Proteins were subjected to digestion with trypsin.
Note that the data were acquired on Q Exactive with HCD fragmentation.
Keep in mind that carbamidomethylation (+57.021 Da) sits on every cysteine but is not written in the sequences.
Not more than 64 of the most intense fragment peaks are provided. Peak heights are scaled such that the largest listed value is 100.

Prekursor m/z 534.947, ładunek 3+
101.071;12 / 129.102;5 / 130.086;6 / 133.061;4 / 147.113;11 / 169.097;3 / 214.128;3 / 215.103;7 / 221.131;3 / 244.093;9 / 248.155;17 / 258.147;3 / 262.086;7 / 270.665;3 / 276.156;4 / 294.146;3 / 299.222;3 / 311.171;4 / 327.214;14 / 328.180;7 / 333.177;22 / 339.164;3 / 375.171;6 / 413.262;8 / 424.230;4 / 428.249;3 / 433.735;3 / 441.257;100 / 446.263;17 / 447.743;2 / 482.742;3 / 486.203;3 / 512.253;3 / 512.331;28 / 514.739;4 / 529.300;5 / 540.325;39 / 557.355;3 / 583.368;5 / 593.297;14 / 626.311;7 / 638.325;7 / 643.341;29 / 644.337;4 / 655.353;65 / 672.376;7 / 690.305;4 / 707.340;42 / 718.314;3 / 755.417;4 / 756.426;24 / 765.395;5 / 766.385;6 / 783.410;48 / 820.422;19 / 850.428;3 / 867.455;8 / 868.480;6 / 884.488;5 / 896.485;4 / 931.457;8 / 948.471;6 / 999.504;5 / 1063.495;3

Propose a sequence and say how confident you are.
RGLNVDQLNM[Oxidation]LGEK [0.99]

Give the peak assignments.
441.26 b4+, 655.35 b6+, 783.41 b7+, 707.34 y6+, 540.33 b5+, 643.34 y6-CH4SO+, 512.33 a5+, 756.43 y7-CH4SO+, 333.18 y3+, 820.42 y7+, 446.26 y4+, 327.21 b3+, 593.30 y5+, 101.07 immonium Q, 147.11 y1+, 244.09 int. DQ, 413.26 a4+, 931.46 y8-NH3+, 262.09 int. NM[Oxidation], 328.18 b6++, 215.10 int. VD, 638.33 b6-NH3+, 130.09 y1-NH3+, 766.39 b7-NH3+, 375.17 int. LNM[Oxidation], 948.47 y8+, 765.40 b7-H2O+, 129.10 y1-H2O+, 529.30 y5-CH4SO+, 999.50 y9-CH4SO+, 884.49 y8-CH4SO+, 755.42 a7+, 896.49 b8+, 424.23 b4-NH3+, 276.16 y2+, 690.31 y6-NH3+, 221.13 b4++, 258.15 y2-H2O+, 214.13 b2+, 299.22 a3+, 428.25 y4-H2O+, 270.67 b5++

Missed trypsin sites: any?
Missed after R1; count 1.

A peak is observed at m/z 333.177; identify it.
The annotation at m/z 333.177 is y3+, which stands for the last 3 residues (GEK), charge 1+.

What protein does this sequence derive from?
Signal transducer and activator of transcription 1-alpha/beta (STAT1, P42224), residues 512 to 525.